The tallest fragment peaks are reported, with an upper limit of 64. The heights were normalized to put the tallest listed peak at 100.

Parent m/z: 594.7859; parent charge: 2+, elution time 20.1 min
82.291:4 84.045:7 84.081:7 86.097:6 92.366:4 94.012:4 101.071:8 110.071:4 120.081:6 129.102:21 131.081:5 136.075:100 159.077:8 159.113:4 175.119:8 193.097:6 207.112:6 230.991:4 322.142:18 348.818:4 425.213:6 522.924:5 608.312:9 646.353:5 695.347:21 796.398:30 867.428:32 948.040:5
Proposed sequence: TGYATSGGYGVR - 99%
PTMs: none
Formula: C51H77N15O18
Calculated monoisotopic mass: 1187.5571 Da
Matched intensity: 68%
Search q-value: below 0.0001
Precursor neutral mass: 1187.557 Da
Fragment assignments: 175.119 y1; 608.312 y6; 695.347 y7; 796.398 y8; 867.428 y9; 159.077 b2; 322.142 b3; 425.213 y9-H2O 2+; 131.081 a2; 136.075 imm Y

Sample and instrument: Material from Diaphorina citri was analysed. The protease used was trypsin. Instrument used: Q Exactive.